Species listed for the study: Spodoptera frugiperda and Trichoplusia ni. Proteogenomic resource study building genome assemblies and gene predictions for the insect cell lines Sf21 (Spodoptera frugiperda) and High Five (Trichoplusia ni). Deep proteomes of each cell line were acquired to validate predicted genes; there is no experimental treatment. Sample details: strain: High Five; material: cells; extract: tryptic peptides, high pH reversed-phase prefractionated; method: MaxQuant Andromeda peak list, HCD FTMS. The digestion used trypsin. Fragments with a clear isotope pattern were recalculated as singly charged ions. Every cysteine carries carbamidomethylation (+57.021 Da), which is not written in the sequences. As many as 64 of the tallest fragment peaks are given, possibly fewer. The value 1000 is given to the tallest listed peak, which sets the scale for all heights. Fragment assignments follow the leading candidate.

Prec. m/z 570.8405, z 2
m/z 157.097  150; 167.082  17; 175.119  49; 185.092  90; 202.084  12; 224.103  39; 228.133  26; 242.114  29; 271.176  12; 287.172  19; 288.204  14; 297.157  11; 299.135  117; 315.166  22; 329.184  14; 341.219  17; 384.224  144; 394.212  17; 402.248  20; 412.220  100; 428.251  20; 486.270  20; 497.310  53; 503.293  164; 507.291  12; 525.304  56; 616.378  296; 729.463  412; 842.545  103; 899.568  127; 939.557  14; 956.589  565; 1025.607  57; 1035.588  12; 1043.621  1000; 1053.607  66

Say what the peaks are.
175.119: y(1) +R; 288.204: y(2) +L; 402.248: y(3) +N; 503.293: y(4) +T; 616.378: y(5) +I; 729.463: y(6) +L; 842.545: y(7) +L; 899.568: y(8) +G; 956.589: y(9) +G; 1043.621: y(10) +S; 185.092: b(2) +PS; 242.114: b(3) +G; 299.135: b(4) +G; 412.220: b(5) +L; 525.304: b(6) +L; 271.176: y(2)-NH3; 486.270: y(4)-NH3; 939.557: y(9)-NH3; 1025.607: y(10)-H2O; 167.082: b(2)-H2O; 224.103: b(3)-H2O; 394.212: b(5)-H2O; 507.291: b(6)-H2O; 157.097: a(2); 384.224: a(5); 497.310: a(6); 202.084: SGG internal; 228.133: NL internal; 315.166: SGGL internal; 329.184: ITN internal; 341.219: GGLL internal

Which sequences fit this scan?
PSGGLLITNLR
Conf.: high, 99%

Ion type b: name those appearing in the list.
b2, b3, b4, b5 and b6.